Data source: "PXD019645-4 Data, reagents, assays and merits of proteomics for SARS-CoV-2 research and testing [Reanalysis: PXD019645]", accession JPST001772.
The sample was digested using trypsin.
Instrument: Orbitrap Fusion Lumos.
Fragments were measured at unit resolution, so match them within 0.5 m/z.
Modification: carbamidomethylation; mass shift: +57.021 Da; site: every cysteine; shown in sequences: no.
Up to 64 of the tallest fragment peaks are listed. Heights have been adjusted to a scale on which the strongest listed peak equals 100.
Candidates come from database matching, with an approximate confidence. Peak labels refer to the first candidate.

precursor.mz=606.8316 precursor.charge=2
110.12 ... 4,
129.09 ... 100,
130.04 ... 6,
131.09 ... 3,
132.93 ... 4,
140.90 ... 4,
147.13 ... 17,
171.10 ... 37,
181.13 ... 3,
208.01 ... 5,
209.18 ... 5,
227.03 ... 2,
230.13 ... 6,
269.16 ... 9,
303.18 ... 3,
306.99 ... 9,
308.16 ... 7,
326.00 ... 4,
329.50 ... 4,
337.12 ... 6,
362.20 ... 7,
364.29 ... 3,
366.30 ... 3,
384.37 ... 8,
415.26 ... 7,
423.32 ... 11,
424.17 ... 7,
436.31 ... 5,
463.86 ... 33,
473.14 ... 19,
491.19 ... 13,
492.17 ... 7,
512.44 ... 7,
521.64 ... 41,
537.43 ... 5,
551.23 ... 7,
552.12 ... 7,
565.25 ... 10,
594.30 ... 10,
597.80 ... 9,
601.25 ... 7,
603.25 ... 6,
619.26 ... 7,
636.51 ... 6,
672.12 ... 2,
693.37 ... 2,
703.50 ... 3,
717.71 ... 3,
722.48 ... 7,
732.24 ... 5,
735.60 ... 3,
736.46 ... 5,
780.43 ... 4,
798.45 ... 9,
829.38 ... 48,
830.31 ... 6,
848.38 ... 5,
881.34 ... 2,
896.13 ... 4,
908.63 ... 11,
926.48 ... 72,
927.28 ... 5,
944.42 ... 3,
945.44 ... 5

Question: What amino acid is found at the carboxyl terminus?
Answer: Residue: lysine (K).

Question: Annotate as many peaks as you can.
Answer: 147.13 [y1], 362.20 [y4], 491.19 [y5], 619.26 [y6], 829.38 [y8], 415.26 [y8++], 926.48 [y9], 463.86 [y9++], 594.30 [b6], 722.48 [b7], 129.09 [y1-H2O], 473.14 [y5-H2O], 601.25 [y6-H2O], 269.16 [b3-H2O], 366.30 [b4-H2O], 597.80 [prec-H2O++], 830.31 [y8 isotope], 927.28 [y9 isotope]

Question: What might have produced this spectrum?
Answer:
#1 GTKPPLQEAGSK, 99%

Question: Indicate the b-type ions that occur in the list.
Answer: b6 and b7.

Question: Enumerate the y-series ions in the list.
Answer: y1, y4, y5, y6, y8 and y9.

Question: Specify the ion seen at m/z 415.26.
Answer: Identity of m/z 415.26: y8++ - the last 8 residues (PLQEAGSK), charge 2+.